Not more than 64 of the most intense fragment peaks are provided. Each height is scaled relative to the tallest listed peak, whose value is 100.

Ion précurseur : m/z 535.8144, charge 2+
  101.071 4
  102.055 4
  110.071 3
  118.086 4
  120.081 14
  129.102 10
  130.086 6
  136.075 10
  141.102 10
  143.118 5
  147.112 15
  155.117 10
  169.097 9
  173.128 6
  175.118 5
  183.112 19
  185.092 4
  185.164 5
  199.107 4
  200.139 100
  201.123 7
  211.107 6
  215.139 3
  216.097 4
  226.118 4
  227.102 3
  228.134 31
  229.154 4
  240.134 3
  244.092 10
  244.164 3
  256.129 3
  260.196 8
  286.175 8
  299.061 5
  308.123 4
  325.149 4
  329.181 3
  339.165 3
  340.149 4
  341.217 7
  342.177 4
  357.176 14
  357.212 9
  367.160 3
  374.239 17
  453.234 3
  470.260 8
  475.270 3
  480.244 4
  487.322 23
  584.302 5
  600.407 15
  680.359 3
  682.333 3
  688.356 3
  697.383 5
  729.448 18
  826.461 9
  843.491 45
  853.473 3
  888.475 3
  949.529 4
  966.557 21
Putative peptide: NLNELLNIK
Estimated confidence: 0.99
Modifications: none
Calculated monoisotopic mass: 1069.6132 Da
Bond coverage: 7 of 8
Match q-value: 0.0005
Neutral mass: 1069.614 Da
Cleavage: one end was not made by the enzyme
Identified fragments: 102.055 -> Imm-E | 129.102 -> y1-18 | 130.086 -> y1-17 | 147.112 -> y1 | 200.139 -> a2 | 211.107 -> b2-17 | 216.097 -> int(NE-28) | 228.134 -> b2 | 244.092 -> int(NE) | 244.164 -> y4^2+ | 260.196 -> y2 | 325.149 -> b3-17 | 339.165 -> int(LNE-18) | 341.217 -> int(LLN) | 342.177 -> b3 | 357.176 -> int(LNE) | 357.212 -> y3-17 | 374.239 -> y3 | 470.260 -> int(LNEL) | 487.322 -> y4 | 584.302 -> b5 | 600.407 -> y5 | 680.359 -> b6-17 | 697.383 -> b6 | 729.448 -> y6 | 826.461 -> y7-17 | 843.491 -> y7

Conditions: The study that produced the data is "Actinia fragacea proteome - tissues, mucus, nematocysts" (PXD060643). Source organism: Actinia fragacea. Sample conditions: extract: SDT buffer protein extract, trypsin digest. The digesting enzyme was trypsin. Instrument of acquisition: Q Exactive HF.